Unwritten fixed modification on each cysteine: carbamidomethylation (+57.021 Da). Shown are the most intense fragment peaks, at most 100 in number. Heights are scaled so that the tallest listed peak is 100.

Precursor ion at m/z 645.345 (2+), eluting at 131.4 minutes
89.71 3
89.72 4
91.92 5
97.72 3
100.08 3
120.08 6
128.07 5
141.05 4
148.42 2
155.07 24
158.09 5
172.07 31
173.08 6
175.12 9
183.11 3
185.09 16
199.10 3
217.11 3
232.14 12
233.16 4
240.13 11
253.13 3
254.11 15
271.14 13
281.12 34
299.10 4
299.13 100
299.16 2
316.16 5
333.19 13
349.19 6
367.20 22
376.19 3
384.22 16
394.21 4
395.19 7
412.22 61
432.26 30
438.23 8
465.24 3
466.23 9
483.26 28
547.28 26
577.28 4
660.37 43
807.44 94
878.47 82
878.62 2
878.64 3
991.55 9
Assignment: (+27.99)-VGNLAFLDVTGR
Match confidence: 0.75
Next best: none in contention
Labelled peaks:
- a1, 100.08
- imm F, 120.08
- b1, 128.07
- y1-NH3, 158.09
- int. GN, 172.07
- y1, 175.12
- b2, 185.09
- y2, 232.14
- a3, 271.14
- b3-H2O, 281.12
- b3, 299.13
- y3-NH3, 316.16
- y3, 333.19
- int. FLD, 376.19
- a4, 384.22
- b4-H2O, 394.21
- b4-NH3, 395.19
- b4, 412.22
- y4, 432.26
- b5-H2O, 465.24
- b5-NH3, 466.23
- b5, 483.26
- y5, 547.28
- y6, 660.37
- y7, 807.44
- y8, 878.47
- y9, 991.55

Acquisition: The proteins were cleaved with trypsin. Fragmentation was carried out by HCD, with Q Exactive as the instrument.